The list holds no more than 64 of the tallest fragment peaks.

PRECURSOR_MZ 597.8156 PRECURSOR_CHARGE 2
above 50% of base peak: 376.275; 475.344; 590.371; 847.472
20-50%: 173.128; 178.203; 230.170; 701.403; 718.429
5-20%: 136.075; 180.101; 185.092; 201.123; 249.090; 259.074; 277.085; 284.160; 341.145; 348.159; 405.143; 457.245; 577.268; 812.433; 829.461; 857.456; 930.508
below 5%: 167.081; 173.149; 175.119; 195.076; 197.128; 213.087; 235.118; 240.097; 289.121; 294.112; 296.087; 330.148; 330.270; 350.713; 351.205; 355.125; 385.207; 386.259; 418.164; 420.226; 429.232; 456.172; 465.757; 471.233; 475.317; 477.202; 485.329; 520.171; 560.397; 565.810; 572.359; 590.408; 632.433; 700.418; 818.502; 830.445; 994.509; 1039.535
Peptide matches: {"SLM(ox)EQDVK(tmt)": "secure"}
Calculated mass: 1193.6165 Da | Explained intensity: 78% | Source protein: Fermitin family homolog 2 (Fermt2, Q8CIB5)
Explained peaks: 376.28 = y1 | 475.34 = y2 | 590.37 = y3 | 718.43 = y4 | 847.47 = y5 | 994.51 = y6 | 201.12 = b2 | 348.16 = b3 | 477.20 = b4 | 572.36 = y3-H2O | 700.42 = y4-H2O | 701.40 = y4-NH3 | 350.71 = y4-H2O++ | 351.21 = y4-NH3++ | 829.46 = y5-H2O | 830.45 = y5-NH3 | 930.51 = y6-CH4SO | 284.16 = b3-CH4SO | 330.15 = b3-H2O | 173.13 = a2 | 249.09 = internal M(ox)E-CO | 259.07 = internal M(ox)E-H2O | 277.09 = internal M(ox)E | 405.14 = internal M(ox)EQ | 520.17 = internal M(ox)EQD | 230.17 = cleaved tag

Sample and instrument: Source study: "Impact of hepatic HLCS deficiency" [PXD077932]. Species sampled: Mus musculus. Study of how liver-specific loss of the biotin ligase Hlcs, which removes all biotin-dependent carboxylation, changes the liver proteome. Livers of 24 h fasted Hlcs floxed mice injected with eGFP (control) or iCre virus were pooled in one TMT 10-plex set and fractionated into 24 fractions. The protease used was trypsin. Instrument: Orbitrap Fusion Lumos (fragmentation by HCD).